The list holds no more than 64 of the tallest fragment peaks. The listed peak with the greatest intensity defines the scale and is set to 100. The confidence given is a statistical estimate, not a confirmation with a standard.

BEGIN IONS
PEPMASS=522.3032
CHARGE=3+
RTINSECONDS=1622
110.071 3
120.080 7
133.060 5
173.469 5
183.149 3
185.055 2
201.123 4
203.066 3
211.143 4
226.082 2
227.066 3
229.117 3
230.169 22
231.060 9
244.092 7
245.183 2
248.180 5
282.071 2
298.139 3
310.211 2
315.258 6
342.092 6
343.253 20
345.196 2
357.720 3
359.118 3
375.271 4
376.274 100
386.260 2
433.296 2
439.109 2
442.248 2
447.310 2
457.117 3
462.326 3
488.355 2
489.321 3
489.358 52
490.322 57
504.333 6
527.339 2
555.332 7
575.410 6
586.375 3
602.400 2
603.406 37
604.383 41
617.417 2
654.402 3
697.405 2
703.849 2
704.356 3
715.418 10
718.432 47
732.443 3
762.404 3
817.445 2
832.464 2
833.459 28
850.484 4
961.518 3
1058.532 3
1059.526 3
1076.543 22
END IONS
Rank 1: [+229.1629]-IFIDDQDIK[+229.1629]
Posterior probability: 0.99
Competing matches: n/a
Elemental formula: C66[13C]8H119N13[15N]2O21; Calculated mass: 1563.8914 Da; Error: -2.3 ppm; Explained intensity: 82%; Source protein: Iron-sulfur clusters transporter ATM1, mitochondrial (CTHT_0050000, G0SBE6); Order taken from the database: none
Assignments: immonium F = 120.080, internal-ID-CO = 201.123, internal-DD-CO = 203.066, internal-ID = 229.117, whole tag = 230.169, internal-DD = 231.060, internal-DQ = 244.092, y(2)(2+) = 245.183, a(1) = 315.258, b(1) = 343.253, y(4)-H2O(2+) = 357.720, internal-DDQ = 359.118, y(1) = 376.274, a(2) = 462.326, y(2) = 489.358, b(2) = 490.322, a(3) = 575.410, y(3)-H2O = 586.375, b(3) = 603.406, y(3) = 604.383, y(4)-NH3 = 715.418, b(4) = 718.432, y(4) = 732.443, b(5) = 833.459, b(6) = 961.518, b(7)-H2O = 1058.532, b(7)-NH3 = 1059.526, b(7) = 1076.543

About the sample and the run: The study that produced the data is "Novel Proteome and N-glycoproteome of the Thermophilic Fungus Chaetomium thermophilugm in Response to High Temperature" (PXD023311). The sample analysed here came from Thermochaetoides thermophila. Proteolytic enzyme: trypsin. For these measurements the instrument was Q Exactive Plus and fragmentation was done by HCD.